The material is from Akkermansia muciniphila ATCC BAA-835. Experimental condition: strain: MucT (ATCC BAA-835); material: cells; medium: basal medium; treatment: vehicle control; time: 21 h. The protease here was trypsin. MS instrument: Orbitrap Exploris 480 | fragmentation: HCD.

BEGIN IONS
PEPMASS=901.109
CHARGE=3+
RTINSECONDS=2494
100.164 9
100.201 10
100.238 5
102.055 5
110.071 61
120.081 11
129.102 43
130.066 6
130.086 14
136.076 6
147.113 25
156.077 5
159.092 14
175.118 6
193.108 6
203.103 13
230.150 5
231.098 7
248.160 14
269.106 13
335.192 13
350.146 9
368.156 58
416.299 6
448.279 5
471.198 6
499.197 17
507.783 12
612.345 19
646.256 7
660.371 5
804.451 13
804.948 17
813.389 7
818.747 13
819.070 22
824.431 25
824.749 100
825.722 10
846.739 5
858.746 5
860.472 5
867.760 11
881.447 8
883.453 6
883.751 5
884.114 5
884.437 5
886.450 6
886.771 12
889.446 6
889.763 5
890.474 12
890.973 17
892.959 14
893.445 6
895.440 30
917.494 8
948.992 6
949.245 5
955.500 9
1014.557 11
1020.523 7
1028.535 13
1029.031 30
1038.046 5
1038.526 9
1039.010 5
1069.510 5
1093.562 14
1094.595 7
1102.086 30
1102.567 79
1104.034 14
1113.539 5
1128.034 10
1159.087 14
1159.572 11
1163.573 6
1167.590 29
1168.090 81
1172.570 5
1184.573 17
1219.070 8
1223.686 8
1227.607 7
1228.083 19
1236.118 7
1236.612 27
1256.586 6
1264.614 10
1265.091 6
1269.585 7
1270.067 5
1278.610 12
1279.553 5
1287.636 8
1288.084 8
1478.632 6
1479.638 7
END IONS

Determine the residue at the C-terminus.
Lysine, symbol K.

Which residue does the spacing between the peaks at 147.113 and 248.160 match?
Observed 101.047, residue mass 101.048, matched to threonine (T).

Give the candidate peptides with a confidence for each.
{"TEHMFFEGDRIDFVREMILSTK": 0.99}

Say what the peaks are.
147.113 y1 | 248.160 y2 | 335.192 y3 | 448.279 y4 | 1223.686 y10 | 612.345 y10 2+ | 804.451 y13 2+ | 890.474 y15 2+ | 1028.535 y17 2+ | 1167.590 y19 2+ | 1236.118 y20 2+ | 231.098 b2 | 368.156 b3 | 499.197 b4 | 1478.632 b12 | 129.102 y1-H2O | 130.086 y1-NH3 | 230.150 y2-H2O | 159.092 y3-H2O 2+ | 1093.562 y18-NH3 2+ | 350.146 b3-H2O | 1219.070 b20-NH3 2+ | 1269.585 b21-NH3 2+ | 203.103 a2 | 895.440 parent-NH3 3+ | 102.055 imm E | 110.071 imm H | 120.081 imm F | 804.948 y13 2+ M+1 | 890.973 y15 2+ M+1 | 1029.031 y17 2+ M+1 | 1479.638 b12 M+1

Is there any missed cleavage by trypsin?
2, on the C-terminal side of R10 and R15.

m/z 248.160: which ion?
Ion: y2. m/z: 248.160. Corresponds to the last 2 residues (TK), charge 1+.

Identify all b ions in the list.
b2, b3, b4 and b12.

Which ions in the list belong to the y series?
y1, y2, y3, y4, y10, y13, y15, y17, y19 and y20.